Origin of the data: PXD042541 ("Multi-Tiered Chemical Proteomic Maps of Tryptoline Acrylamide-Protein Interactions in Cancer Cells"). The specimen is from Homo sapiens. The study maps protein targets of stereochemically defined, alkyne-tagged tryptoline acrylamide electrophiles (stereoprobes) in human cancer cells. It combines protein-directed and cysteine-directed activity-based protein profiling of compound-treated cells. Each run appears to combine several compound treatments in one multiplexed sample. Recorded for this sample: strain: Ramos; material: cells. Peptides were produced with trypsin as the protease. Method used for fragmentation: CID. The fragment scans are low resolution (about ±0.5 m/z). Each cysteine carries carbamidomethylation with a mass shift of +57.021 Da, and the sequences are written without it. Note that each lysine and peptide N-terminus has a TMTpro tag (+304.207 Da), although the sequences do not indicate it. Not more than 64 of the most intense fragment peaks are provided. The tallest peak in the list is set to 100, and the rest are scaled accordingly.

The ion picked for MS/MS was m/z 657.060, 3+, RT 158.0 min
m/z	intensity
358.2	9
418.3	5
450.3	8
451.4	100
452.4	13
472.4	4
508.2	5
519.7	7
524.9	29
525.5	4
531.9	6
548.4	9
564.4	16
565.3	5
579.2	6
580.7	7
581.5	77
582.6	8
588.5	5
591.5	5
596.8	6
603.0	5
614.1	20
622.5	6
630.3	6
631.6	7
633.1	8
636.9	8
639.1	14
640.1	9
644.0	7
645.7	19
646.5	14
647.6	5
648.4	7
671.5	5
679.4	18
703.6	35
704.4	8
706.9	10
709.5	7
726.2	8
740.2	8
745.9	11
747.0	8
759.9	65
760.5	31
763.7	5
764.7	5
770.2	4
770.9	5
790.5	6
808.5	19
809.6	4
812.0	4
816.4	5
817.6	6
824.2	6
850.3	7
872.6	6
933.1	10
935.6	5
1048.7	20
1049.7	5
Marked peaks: 451.4 [y1]; 564.4 [y2]; 679.4 [y3]; 808.5 [y4]; 418.3 [b1]; 935.6 [b6]; 1048.7 [b7]; 524.9 [b7++]; 581.5 [b8++]; 703.6 [b10++]; 759.9 [b11++]; 790.5 [y4-H2O]; 452.4 [y1 isotope]; 565.3 [y2 isotope]; 809.6 [y4 isotope]; 1049.7 [b7 isotope]
Peptide matches:
- ILTMDGLIEDIK (99%)
PTMs: only the fixed ones
Formula: C76[13C]14H155N15[15N]4O26S
Bond coverage: 7 of 11
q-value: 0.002
From protein: Small ribosomal subunit protein bS21m (MRPS21, P82921)
Measured neutral mass: 1968.158 Da
Order taken from the database: L2-G6